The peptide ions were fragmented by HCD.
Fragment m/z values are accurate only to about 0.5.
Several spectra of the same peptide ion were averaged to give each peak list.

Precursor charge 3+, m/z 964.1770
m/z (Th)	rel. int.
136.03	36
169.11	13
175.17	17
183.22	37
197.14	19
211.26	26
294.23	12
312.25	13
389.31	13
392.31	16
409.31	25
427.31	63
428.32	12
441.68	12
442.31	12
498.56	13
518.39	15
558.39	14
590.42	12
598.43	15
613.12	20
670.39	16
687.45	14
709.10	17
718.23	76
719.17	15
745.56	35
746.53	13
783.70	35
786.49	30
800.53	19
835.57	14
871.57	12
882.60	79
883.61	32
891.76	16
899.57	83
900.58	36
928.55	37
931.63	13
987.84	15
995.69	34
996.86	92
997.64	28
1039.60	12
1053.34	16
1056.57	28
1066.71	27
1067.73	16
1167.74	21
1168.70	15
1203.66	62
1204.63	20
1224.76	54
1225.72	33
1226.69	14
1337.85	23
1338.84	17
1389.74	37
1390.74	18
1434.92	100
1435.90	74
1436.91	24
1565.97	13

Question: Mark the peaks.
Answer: 175.17 y1 | 389.31 y3 | 518.39 y4 | 745.56 y6 | 882.60 y7 | 995.69 y8 | 498.56 y8(2+) | 1066.71 y9 | 1167.74 y10 | 1224.76 y11 | 613.12 y11(2+) | 1337.85 y12 | 1434.92 y13 | 718.23 y13(2+) | 1565.97 y14 | 783.70 y14(2+) | 891.76 y16(2+) | 996.86 y18(2+) | 1053.34 y19(2+) | 931.63 y26(3+) | 197.14 b2 | 786.49 b8 | 899.57 b9 | 709.10 y13-18(2+) | 987.84 y18-18(2+) | 687.45 a7 | 871.57 a9 | 746.53 y6 iso1 | 883.61 y7 iso1 | 900.58 b9 iso1 | 1067.73 y9 iso1 | 1168.70 y10 iso1 | 1225.72 y11 iso1 | 1338.84 y12 iso1 | 1435.90 y13 iso1

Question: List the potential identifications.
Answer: VPISM[Oxidation]GNALPLTDMPLGTAIHNIEITR
Chance of being right: 0.95

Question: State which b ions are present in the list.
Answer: b2, b8 and b9.